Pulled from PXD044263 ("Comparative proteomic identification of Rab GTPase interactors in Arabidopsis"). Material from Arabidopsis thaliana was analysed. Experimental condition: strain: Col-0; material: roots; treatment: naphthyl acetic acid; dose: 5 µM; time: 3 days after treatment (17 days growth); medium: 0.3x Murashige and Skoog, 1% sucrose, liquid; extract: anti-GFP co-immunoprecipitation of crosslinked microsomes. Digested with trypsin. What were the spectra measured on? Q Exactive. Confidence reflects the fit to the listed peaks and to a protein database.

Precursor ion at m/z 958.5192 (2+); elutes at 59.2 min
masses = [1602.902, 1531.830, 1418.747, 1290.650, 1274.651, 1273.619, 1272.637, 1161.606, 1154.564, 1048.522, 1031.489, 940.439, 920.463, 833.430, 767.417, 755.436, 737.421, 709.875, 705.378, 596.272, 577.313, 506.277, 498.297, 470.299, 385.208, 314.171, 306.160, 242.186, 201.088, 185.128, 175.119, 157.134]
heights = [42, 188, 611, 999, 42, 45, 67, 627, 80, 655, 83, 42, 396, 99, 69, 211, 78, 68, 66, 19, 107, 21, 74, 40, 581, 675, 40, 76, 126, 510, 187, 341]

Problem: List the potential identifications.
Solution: ALEALKEIQSQQATVMR, 0.99

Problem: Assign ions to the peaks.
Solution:
- a2, 157.134
- y1, 175.119
- b2, 185.128
- int. EA, 201.088
- int. LK, 242.186
- y2, 306.160
- b3, 314.171
- b4, 385.208
- a5, 470.299
- b5, 498.297
- y4, 506.277
- y5, 577.313
- y6, 705.378
- y12++, 709.875
- b7-H2O, 737.421
- b7, 755.436
- y7, 833.430
- y8, 920.463
- y9-NH3, 1031.489
- y9, 1048.522
- y10, 1161.606
- y11-H2O, 1272.637
- y11-NH3, 1273.619
- y11, 1290.650
- y12, 1418.747
- y13, 1531.830

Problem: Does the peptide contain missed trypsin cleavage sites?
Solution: 1 skipped, after K6.

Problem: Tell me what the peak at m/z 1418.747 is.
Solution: The ion y12 gives the peak at m/z 1418.747; it corresponds to the last 12 residues (KEIQSQQATVMR), charge 1+.

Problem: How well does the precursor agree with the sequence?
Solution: m/z calculated: 958.5171. Resulting error: +2.2 ppm.